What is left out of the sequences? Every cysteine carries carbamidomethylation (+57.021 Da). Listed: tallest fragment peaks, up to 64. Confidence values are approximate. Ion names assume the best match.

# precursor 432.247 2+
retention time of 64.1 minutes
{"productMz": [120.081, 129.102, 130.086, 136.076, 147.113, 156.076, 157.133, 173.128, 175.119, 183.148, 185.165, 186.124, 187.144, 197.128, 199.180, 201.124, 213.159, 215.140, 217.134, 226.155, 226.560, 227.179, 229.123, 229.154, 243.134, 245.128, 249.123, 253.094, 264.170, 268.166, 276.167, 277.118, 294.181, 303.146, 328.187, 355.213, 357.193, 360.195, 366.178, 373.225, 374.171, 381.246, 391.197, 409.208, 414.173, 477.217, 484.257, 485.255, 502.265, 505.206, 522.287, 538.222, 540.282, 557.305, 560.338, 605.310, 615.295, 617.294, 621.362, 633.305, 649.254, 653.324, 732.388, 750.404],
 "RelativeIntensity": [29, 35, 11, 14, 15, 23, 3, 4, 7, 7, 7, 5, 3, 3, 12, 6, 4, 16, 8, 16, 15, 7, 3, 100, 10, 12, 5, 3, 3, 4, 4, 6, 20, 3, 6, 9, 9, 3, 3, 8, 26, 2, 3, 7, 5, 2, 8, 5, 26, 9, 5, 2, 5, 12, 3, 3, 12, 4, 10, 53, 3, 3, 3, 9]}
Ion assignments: 147.113 [y1 +K], 294.181 [y2 +F], 409.208 [y3 +D], 522.287 [y4 +L], 621.362 [y5 +V], 750.404 [y6 +E], 243.134 [b2 +IE], 129.102 [y1-H2O], 130.086 [y1-NH3], 391.197 [y3-H2O], 732.388 [y6-H2O], 215.140 [a2], 328.187 [int(VLD)], 120.081 [F immonium]
Peptide: IEVLDFK
P(correct): 99%
Alternative assignments: none
Elemental formula: C41H66N8O12; Explained intensity: 26%; Bonds covered: 6 of 6; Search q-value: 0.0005; From protein: DUF4897 domain-containing protein (Ferpe_1951, H9UEQ7); Organism: Fervidobacterium pennivorans; Measured neutral mass: 862.479 Da; Stretches of unproven order: none

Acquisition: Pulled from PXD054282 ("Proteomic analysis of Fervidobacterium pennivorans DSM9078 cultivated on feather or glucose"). Material from Fervidobacterium pennivorans DSM 9078 was analysed. Sample details: strain: DSM 9078; genome: CP003260. Protein digestion was performed with trypsin. Instrument of acquisition: Orbitrap Exploris 480.